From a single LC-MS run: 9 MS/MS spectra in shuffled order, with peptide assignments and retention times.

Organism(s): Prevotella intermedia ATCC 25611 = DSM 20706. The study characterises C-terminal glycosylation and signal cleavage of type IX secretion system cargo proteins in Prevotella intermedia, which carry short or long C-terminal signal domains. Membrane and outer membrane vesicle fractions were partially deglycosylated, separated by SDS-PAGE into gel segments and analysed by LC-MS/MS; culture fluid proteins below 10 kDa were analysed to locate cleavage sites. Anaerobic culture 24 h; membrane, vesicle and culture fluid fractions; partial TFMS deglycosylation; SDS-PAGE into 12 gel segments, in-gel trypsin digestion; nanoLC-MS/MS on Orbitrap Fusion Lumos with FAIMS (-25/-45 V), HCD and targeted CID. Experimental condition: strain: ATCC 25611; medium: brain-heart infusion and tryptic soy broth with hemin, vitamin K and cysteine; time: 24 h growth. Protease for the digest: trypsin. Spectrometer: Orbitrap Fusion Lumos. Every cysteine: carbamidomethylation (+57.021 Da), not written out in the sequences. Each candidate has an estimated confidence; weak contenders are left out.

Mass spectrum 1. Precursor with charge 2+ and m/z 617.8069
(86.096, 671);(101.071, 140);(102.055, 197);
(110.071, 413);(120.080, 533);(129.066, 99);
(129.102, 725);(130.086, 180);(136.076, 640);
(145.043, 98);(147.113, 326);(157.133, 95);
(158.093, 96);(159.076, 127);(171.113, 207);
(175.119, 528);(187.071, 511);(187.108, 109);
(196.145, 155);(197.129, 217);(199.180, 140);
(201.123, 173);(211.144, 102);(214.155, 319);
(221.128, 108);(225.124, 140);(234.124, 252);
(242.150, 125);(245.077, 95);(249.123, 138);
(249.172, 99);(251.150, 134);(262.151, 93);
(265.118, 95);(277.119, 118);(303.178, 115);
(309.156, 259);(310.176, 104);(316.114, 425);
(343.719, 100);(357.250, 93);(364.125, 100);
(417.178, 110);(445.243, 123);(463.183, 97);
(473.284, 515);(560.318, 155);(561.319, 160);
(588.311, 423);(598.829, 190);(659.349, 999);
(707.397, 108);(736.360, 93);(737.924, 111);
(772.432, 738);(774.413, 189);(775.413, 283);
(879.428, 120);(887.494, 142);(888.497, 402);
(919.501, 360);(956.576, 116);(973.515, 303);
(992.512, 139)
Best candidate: ADEFLADGLGAR
Estimated probability: 0.99
Ions assigned: 86.096 (Imm-L/I); 101.071 (int(GA-CO)); 102.055 (Imm-E); 120.080 (Imm-F); 129.066 (int(GA)); 158.093 (y1-NH3); 159.076 (a2); 171.113 (int(GL)); 175.119 (y1); 187.071 (b2); 242.150 (int(LGA)); 245.077 (int(DE)); 249.123 (int(EF-CO)); 277.119 (int(EF)); 303.178 (y3); 316.114 (b3); 463.183 (b4); 473.284 (y5); 588.311 (y6); 659.349 (y7); 772.432 (y8); 919.501 (y9)
tR = 39.2 min

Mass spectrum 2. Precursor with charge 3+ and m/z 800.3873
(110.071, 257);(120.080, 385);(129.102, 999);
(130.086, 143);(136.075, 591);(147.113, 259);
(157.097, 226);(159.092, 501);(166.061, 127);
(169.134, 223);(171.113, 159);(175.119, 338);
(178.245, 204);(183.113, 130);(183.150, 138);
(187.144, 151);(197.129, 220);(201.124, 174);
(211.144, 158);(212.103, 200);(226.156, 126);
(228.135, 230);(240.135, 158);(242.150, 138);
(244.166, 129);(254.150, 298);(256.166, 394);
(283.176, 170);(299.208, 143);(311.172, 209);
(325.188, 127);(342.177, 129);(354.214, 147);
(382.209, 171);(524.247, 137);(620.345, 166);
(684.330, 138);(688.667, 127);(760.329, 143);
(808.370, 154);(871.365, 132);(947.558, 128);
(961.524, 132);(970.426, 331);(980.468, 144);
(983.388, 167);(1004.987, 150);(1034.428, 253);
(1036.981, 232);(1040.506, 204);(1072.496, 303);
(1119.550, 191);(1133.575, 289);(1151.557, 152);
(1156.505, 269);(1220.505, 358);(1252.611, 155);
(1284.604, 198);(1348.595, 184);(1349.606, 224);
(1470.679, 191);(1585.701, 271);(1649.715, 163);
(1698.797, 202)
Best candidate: VGVAGGPVIDWKWYEAM(+15.99)YGER
Estimated probability: 0.99
Ions assigned: 129.102 (a2); 136.075 (Imm-Y); 157.097 (b2); 159.092 (Imm-W); 175.119 (y1); 212.103 (int(GGP)); 228.135 (int(GVA)); 254.150 (int(GPV)); 256.166 (b3); 311.172 (int(GGPV)); 524.247 (y4); 871.365 (y7); 970.426 (y8-CH4SO); 1004.987 (y17-CH4SO++); 1034.428 (y8); 1036.981 (y17++); 1040.506 (y18-CH4SO++); 1072.496 (y18++); 1156.505 (y9-CH4SO); 1220.505 (y9); 1284.604 (y10-CH4SO); 1348.595 (y10); 1349.606 (y10 M+1); 1470.679 (y11-CH4SO); 1585.701 (y12-CH4SO); 1649.715 (y12); 1698.797 (y13-CH4SO)
tR = 46.3 min

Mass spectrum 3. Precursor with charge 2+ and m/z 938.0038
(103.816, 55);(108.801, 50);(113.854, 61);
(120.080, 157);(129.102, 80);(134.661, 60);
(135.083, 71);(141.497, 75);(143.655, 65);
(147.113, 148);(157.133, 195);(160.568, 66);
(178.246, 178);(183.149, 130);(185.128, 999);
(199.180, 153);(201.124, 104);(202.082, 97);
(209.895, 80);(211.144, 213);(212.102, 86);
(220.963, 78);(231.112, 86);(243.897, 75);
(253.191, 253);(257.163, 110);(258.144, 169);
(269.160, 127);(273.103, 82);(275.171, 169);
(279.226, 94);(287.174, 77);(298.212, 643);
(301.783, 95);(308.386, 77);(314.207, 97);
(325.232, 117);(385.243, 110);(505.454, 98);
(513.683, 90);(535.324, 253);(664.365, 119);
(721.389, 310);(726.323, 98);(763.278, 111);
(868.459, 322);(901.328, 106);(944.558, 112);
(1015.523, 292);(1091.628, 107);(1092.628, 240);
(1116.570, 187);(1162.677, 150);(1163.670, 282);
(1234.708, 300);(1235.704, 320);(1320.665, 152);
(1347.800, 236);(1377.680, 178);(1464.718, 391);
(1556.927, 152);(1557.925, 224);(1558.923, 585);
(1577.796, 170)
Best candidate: IAILSGGFTFFGEFLQK
Estimated probability: 0.99
Ions assigned: 120.080 (Imm-F); 129.102 (y1-H2O); 147.113 (y1); 157.133 (a2); 185.128 (b2); 201.124 (int(LS)); 202.082 (int(SGG)); 257.163 (y2-H2O); 258.144 (y2-NH3); 275.171 (y2); 298.212 (b3); 314.207 (int(ILS)); 385.243 (int(AILS)); 535.324 (y4); 664.365 (y5); 721.389 (y6); 868.459 (y7); 1015.523 (y8); 1116.570 (y9); 1320.665 (y11); 1377.680 (y12); 1464.718 (y13); 1577.796 (y14)
tR = 61.9 min

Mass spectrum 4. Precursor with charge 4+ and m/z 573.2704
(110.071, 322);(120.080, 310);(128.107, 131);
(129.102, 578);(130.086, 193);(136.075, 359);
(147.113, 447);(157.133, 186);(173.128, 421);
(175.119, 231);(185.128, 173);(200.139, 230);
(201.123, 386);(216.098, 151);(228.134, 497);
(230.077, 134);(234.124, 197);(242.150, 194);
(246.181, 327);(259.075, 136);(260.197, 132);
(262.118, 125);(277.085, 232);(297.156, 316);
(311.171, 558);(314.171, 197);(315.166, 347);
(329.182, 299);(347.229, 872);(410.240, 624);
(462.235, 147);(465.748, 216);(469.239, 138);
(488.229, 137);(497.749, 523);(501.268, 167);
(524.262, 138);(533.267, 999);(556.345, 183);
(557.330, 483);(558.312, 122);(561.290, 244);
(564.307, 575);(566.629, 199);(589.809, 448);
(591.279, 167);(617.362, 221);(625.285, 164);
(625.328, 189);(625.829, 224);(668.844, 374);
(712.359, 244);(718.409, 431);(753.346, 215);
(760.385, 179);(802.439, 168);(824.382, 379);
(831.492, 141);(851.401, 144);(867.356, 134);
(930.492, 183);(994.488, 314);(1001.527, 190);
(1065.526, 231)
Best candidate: VTNFEM(+15.99)ESSALAGLAQHM(+15.99)GHK
Estimated probability: 0.99
Ions assigned: 110.071 (Imm-H); 120.080 (Imm-F); 129.102 (y1-H2O); 130.086 (y1-NH3); 147.113 (y1); 157.133 (int(AL-CO)); 173.128 (a2); 185.128 (int(AL)); 201.123 (b2); 216.098 (int(TN)); 234.124 (int(NF-CO)); 242.150 (int(LAG)); 259.075 (int(EM(+15.99)-H2O)); 262.118 (int(NF)); 277.085 (int(EM(+15.99))); 297.156 (b3-H2O); 315.166 (b3); 462.235 (b4); 465.748 (y9-CH4SO++); 469.239 (y8++); 488.229 (y4); 497.749 (y9++); 501.268 (y10-CH4SO++); 533.267 (y10++); 561.290 (y5-CH4SO); 589.809 (y11++); 591.279 (b5); 625.285 (y5); 625.328 (y12++); 625.829 (y12++ M+1); 668.844 (y13++); 712.359 (y14++); 753.346 (y6); 760.385 (y7-CH4SO); 824.382 (y7); 867.356 (b7); 930.492 (y9-CH4SO); 994.488 (y9); 1001.527 (y10-CH4SO); 1065.526 (y10)
tR = 34.5 min

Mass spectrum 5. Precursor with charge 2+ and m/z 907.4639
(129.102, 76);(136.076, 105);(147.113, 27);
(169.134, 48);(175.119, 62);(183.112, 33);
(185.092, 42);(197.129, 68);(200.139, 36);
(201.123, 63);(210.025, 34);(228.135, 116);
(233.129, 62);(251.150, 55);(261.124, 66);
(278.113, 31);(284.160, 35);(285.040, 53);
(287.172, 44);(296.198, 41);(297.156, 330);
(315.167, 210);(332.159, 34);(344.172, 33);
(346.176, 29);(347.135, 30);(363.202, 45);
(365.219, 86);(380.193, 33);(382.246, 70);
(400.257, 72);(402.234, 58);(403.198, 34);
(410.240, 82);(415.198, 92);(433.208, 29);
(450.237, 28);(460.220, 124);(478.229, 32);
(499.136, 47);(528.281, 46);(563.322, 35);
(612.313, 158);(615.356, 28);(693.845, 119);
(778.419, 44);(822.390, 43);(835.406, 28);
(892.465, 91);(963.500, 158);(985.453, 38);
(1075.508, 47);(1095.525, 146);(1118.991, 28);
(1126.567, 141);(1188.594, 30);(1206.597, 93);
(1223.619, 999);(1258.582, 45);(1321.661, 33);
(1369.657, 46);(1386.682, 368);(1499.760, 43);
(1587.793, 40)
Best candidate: GGISIYPYANYGRPGTK
Estimated probability: 0.99
Ions assigned: 129.102 (y1-H2O); 136.076 (Imm-Y); 147.113 (y1); 183.112 (int(IS-H2O)); 200.139 (a3); 201.123 (int(IS)); 228.135 (b3); 233.129 (int(YP-CO)); 261.124 (int(YP)); 278.113 (int(NY)); 287.172 (y3-H2O); 297.156 (b4-H2O); 315.167 (b4); 332.159 (int(PYA)); 402.234 (y4); 410.240 (b5-H2O); 612.313 (y11++); 615.356 (y6); 693.845 (y12++); 778.419 (y7); 892.465 (y8); 963.500 (y9); 1126.567 (y10); 1206.597 (y11-NH3); 1223.619 (y11); 1369.657 (y12-NH3); 1386.682 (y12); 1499.760 (y13)
tR = 34.5 min

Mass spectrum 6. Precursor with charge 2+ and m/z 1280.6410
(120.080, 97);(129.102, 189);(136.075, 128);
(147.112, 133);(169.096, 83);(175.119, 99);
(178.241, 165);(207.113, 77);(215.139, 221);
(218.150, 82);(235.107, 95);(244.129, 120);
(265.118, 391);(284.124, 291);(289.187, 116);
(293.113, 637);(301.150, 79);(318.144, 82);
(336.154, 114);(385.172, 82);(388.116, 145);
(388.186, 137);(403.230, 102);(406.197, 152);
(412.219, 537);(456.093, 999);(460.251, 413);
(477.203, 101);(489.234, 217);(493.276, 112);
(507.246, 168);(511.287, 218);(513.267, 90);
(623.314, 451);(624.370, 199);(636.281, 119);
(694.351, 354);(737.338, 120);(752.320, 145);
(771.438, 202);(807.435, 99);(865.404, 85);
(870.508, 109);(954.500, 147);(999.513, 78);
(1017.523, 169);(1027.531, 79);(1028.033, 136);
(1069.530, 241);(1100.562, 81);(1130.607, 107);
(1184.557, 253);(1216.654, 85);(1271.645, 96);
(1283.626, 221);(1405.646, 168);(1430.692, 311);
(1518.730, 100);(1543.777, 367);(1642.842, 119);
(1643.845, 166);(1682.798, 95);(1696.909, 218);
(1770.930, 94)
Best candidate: EYLTPADKVLFVDDFLAYGNAAK
Estimated probability: 0.90
Ions assigned: 120.080 (Imm-F); 129.102 (y1-H2O); 136.075 (Imm-Y); 147.112 (y1); 169.096 (int(PA)); 215.139 (int(LT)); 218.150 (y2); 244.129 (int(DK)); 265.118 (a2); 284.124 (int(PAD)); 289.187 (y3); 293.113 (b2); 385.172 (int(TPAD)); 388.186 (b3-H2O); 403.230 (y4); 406.197 (b3); 412.219 (int(PADK)); 460.251 (y5); 489.234 (b4-H2O); 507.246 (b4); 511.287 (int(PADKV)); 623.314 (y6); 624.370 (int(PADKVL)); 694.351 (y7); 807.435 (y8); 954.500 (y9); 999.513 (b9-H2O); 1017.523 (b9); 1027.531 (y19++); 1028.033 (y19++ M+1); 1069.530 (y10); 1130.607 (b10); 1184.557 (y11); 1271.645 (precursor-H2O++); 1283.626 (y12); 1430.692 (y13); 1543.777 (y14); 1642.842 (y15); 1643.845 (y15 M+1); 1770.930 (y16)
Likely interfering peptide: AYTIGSEGVYIGYSFTLTSASDEK, 2+, precursor 1280.11. Ions: 235.107 (b2); 336.154 (b3); 636.281 (y6); 1405.646 (y13); 1518.730 (y14)
tR = 53.1 min

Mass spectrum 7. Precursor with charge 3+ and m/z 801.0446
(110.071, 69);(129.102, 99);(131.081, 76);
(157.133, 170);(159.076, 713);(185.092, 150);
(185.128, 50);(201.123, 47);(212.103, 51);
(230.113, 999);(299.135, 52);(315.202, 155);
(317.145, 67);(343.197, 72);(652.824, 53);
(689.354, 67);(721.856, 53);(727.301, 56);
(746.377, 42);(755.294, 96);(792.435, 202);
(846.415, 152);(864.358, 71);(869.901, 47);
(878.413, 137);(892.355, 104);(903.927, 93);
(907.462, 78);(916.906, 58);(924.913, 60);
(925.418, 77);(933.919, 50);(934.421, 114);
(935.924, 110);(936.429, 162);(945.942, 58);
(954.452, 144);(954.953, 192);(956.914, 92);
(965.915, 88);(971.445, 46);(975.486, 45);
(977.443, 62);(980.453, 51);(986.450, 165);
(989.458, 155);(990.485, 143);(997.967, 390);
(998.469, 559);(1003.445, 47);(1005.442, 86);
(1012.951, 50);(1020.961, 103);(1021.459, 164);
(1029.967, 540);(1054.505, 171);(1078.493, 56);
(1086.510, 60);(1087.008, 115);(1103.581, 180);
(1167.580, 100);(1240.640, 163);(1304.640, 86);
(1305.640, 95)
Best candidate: TGAISTDAENHHLM(+15.99)DNLRFDK
Estimated probability: 0.99
Ions assigned: 110.071 (Imm-H); 129.102 (y1-H2O); 131.081 (a2); 157.133 (int(AI-CO)); 159.076 (b2); 185.128 (int(AI)); 201.123 (int(IS)); 212.103 (b3-H2O); 230.113 (b3); 315.202 (a4); 343.197 (b4); 652.824 (y10++); 792.435 (y6); 846.415 (y14-CH4SO++); 869.901 (y14-NH3++); 878.413 (y14++); 903.927 (y15-CH4SO++); 907.462 (y7); 935.924 (y15++); 936.429 (y15++ M+1); 954.452 (y16-CH4SO++); 954.953 (y16-CH4SO++ M+1); 977.443 (y16-H2O++); 986.450 (y16++); 997.967 (y17-CH4SO++); 998.469 (y17-CH4SO++ M+1); 1020.961 (y17-H2O++); 1021.459 (y17-NH3++); 1029.967 (y17++); 1054.505 (y8); 1086.510 (y18++); 1087.008 (y18++ M+1); 1103.581 (y9-CH4SO); 1167.580 (y9); 1240.640 (y10-CH4SO); 1304.640 (y10); 1305.640 (y10 M+1)
tR = 28.4 min

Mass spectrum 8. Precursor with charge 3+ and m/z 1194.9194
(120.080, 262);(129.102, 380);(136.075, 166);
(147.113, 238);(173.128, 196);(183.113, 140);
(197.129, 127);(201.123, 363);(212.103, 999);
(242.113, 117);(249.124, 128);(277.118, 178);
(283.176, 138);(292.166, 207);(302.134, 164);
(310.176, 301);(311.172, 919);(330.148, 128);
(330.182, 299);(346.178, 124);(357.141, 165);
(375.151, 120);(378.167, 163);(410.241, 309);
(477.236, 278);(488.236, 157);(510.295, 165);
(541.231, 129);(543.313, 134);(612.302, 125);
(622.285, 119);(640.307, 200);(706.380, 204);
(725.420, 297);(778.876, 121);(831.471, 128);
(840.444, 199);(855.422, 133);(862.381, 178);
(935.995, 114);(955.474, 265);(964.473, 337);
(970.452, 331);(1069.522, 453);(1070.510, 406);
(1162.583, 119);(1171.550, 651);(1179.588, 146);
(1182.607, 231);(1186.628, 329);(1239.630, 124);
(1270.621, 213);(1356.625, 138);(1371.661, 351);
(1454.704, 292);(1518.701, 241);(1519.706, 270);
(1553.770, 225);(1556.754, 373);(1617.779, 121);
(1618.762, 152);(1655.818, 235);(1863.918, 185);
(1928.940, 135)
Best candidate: VTFEYKSDVLGTTDVPNVVM(+15.99)TVTDDDSKTVYK
Estimated probability: 0.99
Ions assigned: 120.080 (Imm-F); 129.102 (y1-H2O); 136.075 (Imm-Y); 147.113 (y1); 173.128 (a2); 183.113 (b2-H2O); 197.129 (int(VP)); 201.123 (b2); 212.103 (int(PN)); 249.124 (int(TF)); 277.118 (int(FE)); 292.166 (y2-H2O); 302.134 (int(SDV)); 310.176 (y2); 311.172 (int(VPN)); 330.182 (b3-H2O); 346.178 (int(VVM(+15.99))); 375.151 (int(GTTD)); 378.167 (int(TFE)); 410.241 (int(VPNV)); 477.236 (b4); 510.295 (y4); 541.231 (int(TFEY)); 612.302 (a5); 622.285 (b5-H2O); 640.307 (b5); 725.420 (y6); 778.876 (b14++); 840.444 (y7); 855.422 (b7); 955.474 (y8); 964.473 (y17++); 970.452 (b8); 1069.522 (b9); 1070.510 (y9); 1171.550 (y10); 1182.607 (b10); 1239.630 (b11); 1270.621 (y11); 1371.661 (y12); 1454.704 (y13-CH4SO); 1518.701 (y13); 1519.706 (y13 M+1); 1553.770 (y28++); 1556.754 (b14); 1617.779 (y14); 1655.818 (b15)
tR = 45.4 min

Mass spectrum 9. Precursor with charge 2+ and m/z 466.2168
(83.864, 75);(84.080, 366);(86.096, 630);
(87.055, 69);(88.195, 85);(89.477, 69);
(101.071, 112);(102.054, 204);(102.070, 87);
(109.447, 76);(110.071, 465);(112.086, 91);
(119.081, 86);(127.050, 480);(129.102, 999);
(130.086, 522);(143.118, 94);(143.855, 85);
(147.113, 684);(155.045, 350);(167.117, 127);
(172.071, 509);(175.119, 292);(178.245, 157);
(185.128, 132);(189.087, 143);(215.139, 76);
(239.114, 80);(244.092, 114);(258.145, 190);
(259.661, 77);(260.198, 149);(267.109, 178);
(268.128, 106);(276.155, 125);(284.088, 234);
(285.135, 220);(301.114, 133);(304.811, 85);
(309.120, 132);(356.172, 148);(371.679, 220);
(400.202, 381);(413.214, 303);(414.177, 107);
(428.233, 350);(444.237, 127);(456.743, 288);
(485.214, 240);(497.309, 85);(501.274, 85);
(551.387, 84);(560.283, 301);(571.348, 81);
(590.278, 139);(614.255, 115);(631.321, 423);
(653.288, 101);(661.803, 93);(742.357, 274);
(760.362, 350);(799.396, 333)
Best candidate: GNEAFHEK
Estimated probability: 0.99
Ions assigned: 84.080 (Imm-K-NH3); 87.055 (Imm-N); 102.054 (Imm-E); 110.071 (Imm-H); 129.102 (y1-H2O); 130.086 (y1-NH3); 147.113 (y1); 155.045 (b2-NH3); 172.071 (b2); 258.145 (y2-H2O); 276.155 (y2); 284.088 (b3-NH3); 301.114 (b3); 356.172 (int(AFH)); 371.679 (y6-H2O++); 413.214 (y3); 414.177 (int(FHE)); 485.214 (int(EAFH)); 560.283 (y4); 631.321 (y5); 742.357 (y6-H2O); 760.362 (y6)
tR = 17.9 min